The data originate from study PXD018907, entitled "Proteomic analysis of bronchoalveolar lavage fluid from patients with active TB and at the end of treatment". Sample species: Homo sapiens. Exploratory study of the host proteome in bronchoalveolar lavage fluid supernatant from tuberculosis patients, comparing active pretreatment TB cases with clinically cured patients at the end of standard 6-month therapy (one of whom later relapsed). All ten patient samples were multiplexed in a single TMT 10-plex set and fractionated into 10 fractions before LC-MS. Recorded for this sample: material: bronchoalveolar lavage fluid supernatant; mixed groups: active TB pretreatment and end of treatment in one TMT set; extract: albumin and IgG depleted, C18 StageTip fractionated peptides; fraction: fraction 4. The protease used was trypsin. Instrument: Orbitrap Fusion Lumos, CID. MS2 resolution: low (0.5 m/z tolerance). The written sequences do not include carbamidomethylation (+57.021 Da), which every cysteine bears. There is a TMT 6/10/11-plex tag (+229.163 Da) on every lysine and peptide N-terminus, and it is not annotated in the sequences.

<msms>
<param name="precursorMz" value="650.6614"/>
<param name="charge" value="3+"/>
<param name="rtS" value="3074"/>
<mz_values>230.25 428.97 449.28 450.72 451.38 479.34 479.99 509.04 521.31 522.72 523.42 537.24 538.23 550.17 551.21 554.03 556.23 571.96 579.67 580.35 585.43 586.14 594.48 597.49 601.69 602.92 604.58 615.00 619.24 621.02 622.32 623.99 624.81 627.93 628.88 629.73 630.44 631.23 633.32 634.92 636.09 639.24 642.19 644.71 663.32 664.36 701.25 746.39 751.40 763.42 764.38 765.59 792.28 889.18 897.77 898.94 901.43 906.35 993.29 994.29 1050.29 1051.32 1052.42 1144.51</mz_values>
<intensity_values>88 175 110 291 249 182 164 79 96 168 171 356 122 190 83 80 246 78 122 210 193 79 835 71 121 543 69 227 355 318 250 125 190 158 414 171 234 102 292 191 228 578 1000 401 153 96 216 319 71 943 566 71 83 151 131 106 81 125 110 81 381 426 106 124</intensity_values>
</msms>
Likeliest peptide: SGYLLHGSNEITCNR
Match confidence: very strong, 99%
Also possible: nothing close
Mods: only the fixed ones
Formula: C79[13C]4H133N24[15N]O27S
Calculated mass: 1948.9628 Da
Cleavages seen: 9 of 14
Source protein: Coagulation factor XIII B chain (F13B, P05160)
Residues: 366-380
Organism: Homo sapiens
Observed mass: 1948.962 Da
Fragment annotation: 449.28 y(3); 450.72 b(6)^2; 479.34 b(7)^2; 522.72 b(8)^2; 537.24 b(3); 538.23 b(3) 13C; 550.17 y(4); 551.21 y(4) 13C; 579.67 b(9)^2; 594.48 y(10)^2; 622.32 a(4); 663.32 y(5); 701.25 b(11)^2; 751.40 b(12)^2; 763.42 b(5); 764.38 b(5) 13C; 792.28 y(6); 906.35 y(7); 993.29 y(8); 994.29 y(8) 13C; 1050.29 y(9)